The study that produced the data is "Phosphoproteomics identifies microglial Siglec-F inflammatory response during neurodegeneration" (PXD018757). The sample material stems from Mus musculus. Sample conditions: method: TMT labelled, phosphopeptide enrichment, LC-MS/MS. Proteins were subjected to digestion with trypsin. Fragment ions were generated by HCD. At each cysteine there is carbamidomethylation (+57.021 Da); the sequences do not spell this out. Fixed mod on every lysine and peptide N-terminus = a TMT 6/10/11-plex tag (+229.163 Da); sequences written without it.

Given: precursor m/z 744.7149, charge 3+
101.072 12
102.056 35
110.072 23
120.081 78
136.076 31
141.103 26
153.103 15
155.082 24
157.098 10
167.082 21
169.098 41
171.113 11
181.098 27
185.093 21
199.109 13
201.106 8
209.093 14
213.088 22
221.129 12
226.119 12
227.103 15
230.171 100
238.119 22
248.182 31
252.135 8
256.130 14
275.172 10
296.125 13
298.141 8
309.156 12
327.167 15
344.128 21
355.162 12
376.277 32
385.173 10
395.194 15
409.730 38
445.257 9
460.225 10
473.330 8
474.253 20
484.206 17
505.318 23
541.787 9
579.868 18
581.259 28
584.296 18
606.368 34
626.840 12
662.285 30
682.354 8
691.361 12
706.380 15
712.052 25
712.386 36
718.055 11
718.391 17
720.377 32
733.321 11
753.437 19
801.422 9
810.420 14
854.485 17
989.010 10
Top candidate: YRWT(ph)EYGLTFTEK (99%)
Formula: C96[13C]8H153N20[15N]2O30P; Theoretical neutral mass: 2231.1070 Da; Explained intensity: 42%; Backbone bonds with an ion: 6 of 12; Protein: Non-selective voltage-gated ion channel VDAC1 (Vdac1, Q60932); Protein's organism: Mus musculus; Observed mass: 2231.123 Da
Peak identities:
376.277: y1
505.318: y2
606.368: y3
753.437: y4
854.485: y5
275.172: b2++
718.391: b3-NH3
409.730: b4-H3PO4++
474.253: b5-H3PO4++
584.296: b7-H3PO4++
691.361: b9-H3PO4++
712.052: parent-H3PO4+++
102.056: imm E
120.081: imm F
136.076: imm Y
230.171: cleaved tag
712.386: parent-H3PO4+++ isotope